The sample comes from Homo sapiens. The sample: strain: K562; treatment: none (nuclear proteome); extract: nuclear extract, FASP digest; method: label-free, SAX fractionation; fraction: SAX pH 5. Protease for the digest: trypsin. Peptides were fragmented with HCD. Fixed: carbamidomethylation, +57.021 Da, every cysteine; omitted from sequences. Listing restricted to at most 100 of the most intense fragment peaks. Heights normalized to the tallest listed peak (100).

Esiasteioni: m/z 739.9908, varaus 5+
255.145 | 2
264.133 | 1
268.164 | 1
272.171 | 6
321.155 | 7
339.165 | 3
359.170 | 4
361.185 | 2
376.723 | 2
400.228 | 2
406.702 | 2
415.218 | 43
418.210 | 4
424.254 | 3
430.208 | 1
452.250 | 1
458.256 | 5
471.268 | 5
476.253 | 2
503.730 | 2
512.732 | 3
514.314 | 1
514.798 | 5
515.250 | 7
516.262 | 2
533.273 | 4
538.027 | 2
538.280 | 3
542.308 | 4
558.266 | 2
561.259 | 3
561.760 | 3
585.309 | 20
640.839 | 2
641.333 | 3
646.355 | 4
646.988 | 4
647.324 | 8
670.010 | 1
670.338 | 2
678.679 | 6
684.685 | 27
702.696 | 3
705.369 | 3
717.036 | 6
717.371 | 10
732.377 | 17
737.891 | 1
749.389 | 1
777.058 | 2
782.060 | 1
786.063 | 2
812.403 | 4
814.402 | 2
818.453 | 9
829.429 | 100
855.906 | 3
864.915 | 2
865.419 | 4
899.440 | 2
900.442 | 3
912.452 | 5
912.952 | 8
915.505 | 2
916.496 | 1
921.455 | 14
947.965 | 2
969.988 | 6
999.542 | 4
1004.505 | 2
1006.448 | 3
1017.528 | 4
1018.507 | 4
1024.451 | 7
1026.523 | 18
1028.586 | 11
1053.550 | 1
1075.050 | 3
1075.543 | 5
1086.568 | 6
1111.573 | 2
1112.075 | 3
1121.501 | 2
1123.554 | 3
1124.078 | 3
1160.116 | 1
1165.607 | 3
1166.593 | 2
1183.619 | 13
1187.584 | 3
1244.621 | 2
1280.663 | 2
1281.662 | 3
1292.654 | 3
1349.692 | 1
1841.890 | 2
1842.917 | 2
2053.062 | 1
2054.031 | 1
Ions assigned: y2 +PR 272.171; y3 +Q 400.228; y4 +A 471.268; y5 +N 585.309; y6 +F 732.377; y7 +P 829.429; y7++ 415.218; y9 +GL 999.542; y10 +S 1086.568; y11 +P 1183.619; y12 +P 1280.663; y12++ 640.839; y14++ +PP 737.891; b3 +AVP 268.164; b18++ 1004.505; b18+++ 670.010; b20++ +TL 1111.573; y2-NH3 255.145; y7-NH3 812.403; y7-NH3++ 406.702; y11-H2O 1165.607; y11-NH3 1166.593; int(PPSG) 339.165; int(PFN) 359.170; int(PFNA) 430.208; int(PPSGL) 452.250; int(PPPPSG) 533.273; int(PIPPH) 542.308; int(PFNAQ) 558.266; int(PPHPIY) 705.369; b20++ iso1 1112.075; y12 iso1 1281.662
Ranking:
#1 AVPIPPHPIYIPPSMMEHTLPPPPSGLPFNAQPR: fairly confident, 90%
Elemental formula: C173H263N43O43S2
Calculated mass: 3694.9156 Da
Precursor mass error: +0.5 ppm
Explained intensity: 49%
Cleavages seen: 13 of 33
Protein match: U2 snRNP-associated SURP motif-containing protein (U2SURP, O15042)
Measured neutral mass: 3694.918 Da
Residues the ladder does not order: A1-P3, I4-H18, T19-L20, G26-L27, P33-R34